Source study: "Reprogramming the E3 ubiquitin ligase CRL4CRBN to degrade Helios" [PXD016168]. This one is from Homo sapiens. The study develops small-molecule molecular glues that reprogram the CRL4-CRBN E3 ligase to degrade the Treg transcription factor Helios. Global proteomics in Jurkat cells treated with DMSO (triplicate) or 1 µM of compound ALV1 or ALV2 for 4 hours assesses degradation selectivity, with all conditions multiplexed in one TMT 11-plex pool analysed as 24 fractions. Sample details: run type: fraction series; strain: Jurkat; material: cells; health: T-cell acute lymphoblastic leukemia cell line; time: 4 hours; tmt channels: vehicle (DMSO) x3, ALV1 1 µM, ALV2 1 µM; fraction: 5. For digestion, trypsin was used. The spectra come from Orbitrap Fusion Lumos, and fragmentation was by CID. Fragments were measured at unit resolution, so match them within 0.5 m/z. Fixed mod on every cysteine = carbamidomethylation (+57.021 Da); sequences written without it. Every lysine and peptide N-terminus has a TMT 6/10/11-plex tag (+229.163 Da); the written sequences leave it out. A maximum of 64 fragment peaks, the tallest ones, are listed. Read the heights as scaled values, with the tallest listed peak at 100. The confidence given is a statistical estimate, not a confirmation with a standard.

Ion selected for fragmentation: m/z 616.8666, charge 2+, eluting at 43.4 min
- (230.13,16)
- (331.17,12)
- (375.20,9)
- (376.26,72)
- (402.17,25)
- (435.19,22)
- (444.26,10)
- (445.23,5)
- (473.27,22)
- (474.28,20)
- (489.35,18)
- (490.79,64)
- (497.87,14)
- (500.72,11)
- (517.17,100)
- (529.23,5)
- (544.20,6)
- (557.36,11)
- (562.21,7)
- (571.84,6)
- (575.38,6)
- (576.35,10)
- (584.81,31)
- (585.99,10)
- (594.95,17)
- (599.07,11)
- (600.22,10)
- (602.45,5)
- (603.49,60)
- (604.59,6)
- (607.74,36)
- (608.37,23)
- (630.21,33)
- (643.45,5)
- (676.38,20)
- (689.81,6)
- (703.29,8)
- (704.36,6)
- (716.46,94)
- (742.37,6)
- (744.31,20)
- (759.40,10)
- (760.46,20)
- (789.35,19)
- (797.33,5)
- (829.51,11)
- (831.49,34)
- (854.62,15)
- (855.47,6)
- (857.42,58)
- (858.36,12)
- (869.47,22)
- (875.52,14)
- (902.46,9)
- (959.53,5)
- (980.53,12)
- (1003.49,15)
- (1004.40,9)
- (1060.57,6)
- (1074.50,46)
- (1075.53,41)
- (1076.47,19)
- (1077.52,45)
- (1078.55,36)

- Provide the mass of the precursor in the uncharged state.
  Applying (m/z − 1.00728) × 2 yields 1231.719 Da.

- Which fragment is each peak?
  y(1) (376.26), y(2) (489.35), y(3) (603.49), y(4) (716.46), y(5) (831.49), b(2) (402.17), b(3) (517.17), b(4) (630.21), b(5) (744.31), b(6) (857.42), precursor-H2O++ (607.74), y(3) isotope (604.59), b(6) isotope (858.36)

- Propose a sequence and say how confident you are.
  GDDINIK
Reliability: confident, 99%